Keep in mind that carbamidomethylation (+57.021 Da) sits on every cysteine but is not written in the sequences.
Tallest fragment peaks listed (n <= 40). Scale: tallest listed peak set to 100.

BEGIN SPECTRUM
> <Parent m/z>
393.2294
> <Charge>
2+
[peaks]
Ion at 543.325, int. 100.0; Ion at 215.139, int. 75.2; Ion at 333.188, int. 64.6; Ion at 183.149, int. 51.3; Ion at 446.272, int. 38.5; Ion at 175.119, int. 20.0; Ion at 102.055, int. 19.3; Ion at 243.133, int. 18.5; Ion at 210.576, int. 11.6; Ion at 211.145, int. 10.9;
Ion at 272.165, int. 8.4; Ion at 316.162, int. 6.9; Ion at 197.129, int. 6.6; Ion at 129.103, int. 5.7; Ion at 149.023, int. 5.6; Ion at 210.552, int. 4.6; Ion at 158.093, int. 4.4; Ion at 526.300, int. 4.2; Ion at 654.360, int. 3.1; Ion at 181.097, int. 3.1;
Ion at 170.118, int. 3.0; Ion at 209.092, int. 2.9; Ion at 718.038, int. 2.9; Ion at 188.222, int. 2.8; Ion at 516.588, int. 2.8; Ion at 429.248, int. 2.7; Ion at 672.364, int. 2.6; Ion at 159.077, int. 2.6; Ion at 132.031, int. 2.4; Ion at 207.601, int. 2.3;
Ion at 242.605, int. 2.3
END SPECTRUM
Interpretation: LEPIGTR (confidence 99%)
Formula: C34H60N10O11
Error: -0.1 ppm
Share of listed intensity explained: 88%
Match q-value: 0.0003
From protein: Large ribosomal subunit protein uL14 (rplN, Q0K629)
Location: 91-97
Species: Cupriavidus necator
Precursor neutral mass: 784.444 Da
Fragment ions: E immonium at 102.06 | y1-NH3 at 158.09 | int(GT) at 159.08 | y1 at 175.12 | int(PI-CO) at 183.15 | int(PI) at 211.15 | a2 at 215.14 | b2 at 243.13 | y5++ at 272.17 | y3-NH3 at 316.16 | y3 at 333.19 | y4-NH3 at 429.25 | y4 at 446.27 | y5-NH3 at 526.30 | y5 at 543.33 | y6-H2O at 654.36 | y6 at 672.36

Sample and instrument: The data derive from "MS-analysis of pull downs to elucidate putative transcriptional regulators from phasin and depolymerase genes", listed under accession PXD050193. The sample was prepared from Cupriavidus necator H16. Conditions of this sample: strain: Re2058/pCB113 (derived from H16); material: promoter pull-down eluate from crude protein extract; medium: mineral salts medium with canola oil and urea; treatment: promoter DNA pull-down. The protease used was trypsin. Instrument | Q Exactive HF. Fragments with a clear isotope pattern were recalculated as singly charged ions.